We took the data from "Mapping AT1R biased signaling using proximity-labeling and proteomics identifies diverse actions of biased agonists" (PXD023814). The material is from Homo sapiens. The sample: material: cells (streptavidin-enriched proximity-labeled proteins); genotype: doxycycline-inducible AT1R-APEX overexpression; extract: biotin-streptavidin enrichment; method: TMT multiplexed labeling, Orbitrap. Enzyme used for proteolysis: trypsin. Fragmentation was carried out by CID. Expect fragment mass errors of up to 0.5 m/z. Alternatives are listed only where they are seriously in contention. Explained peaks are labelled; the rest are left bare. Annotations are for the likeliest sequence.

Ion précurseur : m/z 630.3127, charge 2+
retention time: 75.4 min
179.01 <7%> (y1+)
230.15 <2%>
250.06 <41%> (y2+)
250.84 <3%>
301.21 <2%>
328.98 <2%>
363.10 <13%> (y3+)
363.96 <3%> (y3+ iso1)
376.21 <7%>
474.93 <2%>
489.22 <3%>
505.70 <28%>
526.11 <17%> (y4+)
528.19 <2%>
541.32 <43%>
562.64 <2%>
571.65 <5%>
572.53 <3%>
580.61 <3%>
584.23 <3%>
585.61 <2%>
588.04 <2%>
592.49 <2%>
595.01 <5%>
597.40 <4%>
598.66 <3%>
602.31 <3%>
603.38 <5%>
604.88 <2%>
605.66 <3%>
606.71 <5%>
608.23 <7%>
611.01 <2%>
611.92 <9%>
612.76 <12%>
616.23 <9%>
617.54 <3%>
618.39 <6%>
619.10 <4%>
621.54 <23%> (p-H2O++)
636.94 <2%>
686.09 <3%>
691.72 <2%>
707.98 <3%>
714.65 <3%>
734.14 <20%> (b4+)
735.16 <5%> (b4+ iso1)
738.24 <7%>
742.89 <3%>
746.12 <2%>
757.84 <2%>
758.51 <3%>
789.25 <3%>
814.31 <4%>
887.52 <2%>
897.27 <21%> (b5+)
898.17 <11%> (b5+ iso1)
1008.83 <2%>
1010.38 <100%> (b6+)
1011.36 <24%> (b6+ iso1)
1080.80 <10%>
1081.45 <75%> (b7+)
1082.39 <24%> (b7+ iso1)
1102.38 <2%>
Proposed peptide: (+229.16)-EEFVYIAC(+57.02)
Conf.: 95%
Next best: -
Mass error: +0.1 ppm
Intensity explained: 60%
Cleavages seen: 4 of 7
Protein: Tyrosine-protein phosphatase non-receptor type 13 (PTPN13, Q12923)
Neutral mass: 1258.611 Da
Residues the ladder does not order: E1-V4